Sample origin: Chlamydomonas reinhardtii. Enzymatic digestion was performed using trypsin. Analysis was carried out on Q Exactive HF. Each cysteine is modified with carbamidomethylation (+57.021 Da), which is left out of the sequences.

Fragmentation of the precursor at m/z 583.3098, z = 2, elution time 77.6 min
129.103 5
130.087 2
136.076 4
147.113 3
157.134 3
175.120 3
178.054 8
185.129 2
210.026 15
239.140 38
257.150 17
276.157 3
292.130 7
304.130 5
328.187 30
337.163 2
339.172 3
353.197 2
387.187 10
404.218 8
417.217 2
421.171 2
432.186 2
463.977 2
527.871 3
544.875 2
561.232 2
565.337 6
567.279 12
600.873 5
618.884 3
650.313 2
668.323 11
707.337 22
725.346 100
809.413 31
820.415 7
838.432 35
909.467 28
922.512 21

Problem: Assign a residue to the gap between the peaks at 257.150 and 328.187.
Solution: The spacing of 71.037 matches alanine (A), whose residue mass is 71.037.

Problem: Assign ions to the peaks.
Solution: 147.113 (y1), 276.157 (y2), 404.218 (y3), 567.279 (y4), 668.323 (y5), 725.346 (y6), 838.432 (y7), 909.467 (y8), 257.150 (b2), 328.187 (b3), 129.103 (y1-H2O), 130.087 (y1-NH3), 387.187 (y3-NH3), 650.313 (y5-H2O), 707.337 (y6-H2O), 820.415 (y7-H2O), 239.140 (b2-H2O), 157.134 (int(IA-CO)), 185.129 (int(IA)), 292.130 (int(YQ)), 421.171 (int(YQE)), 136.076 (immonium Y)

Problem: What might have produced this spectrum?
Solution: (+42.01)-TIAIGTYQEK, 99%

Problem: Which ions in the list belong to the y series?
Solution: y1, y2, y3, y4, y5, y6, y7 and y8.

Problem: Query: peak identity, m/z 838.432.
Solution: Peak m/z 838.432 -> y7: the last 7 residues (IGTYQEK), charge 1+.

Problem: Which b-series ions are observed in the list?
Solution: b2 and b3.